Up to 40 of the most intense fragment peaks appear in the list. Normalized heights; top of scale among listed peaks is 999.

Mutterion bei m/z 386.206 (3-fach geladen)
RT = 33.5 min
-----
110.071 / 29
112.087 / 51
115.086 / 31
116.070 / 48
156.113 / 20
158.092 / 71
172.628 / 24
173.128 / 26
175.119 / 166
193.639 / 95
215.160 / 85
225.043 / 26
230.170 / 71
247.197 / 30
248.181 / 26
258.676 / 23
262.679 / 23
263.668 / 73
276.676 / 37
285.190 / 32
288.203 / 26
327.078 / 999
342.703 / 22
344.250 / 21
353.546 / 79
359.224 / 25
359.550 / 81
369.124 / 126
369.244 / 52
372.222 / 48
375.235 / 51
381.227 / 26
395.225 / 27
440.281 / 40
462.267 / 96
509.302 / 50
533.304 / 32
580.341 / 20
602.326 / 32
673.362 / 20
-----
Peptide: [TMT6plex]-RAS[Phospho]ASSLR [0.99]
Modified residues: a TMT 6/10/11-plex tag on the N-terminus and phosphorylation on S3
Calculated mass: 1155.5964 Da
Explained intensity: 32%
Taxon: Homo sapiens
Measured neutral mass: 1155.596 Da
Order not shown by the fragments: A2-S3
Peak labels: y1 (175.119), y2 (288.203), y3 (375.235), y4 (462.267), y5 (533.304), b1^2+ (193.639), y1-NH3 (158.092), y6-H3PO4 (602.326), y7-H3PO4 (673.362), b2-NH3 (440.281), b3-H3PO4^2+ (263.668), b5-H3PO4^2+ (342.703), p-H3PO4^3+ (353.546), imm. R-NH3 (112.087), intact tag (230.170)

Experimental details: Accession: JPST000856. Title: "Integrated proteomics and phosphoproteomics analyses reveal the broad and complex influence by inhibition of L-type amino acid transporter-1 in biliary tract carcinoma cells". The sample originates from Homo sapiens. Sample conditions: strain: HuCCT1; material: biliary tract cancer cells; extract: IMAC phosphopeptide enrichment. The peptides come from proteins digested with trypsin. Instrument for these spectra: Q Exactive.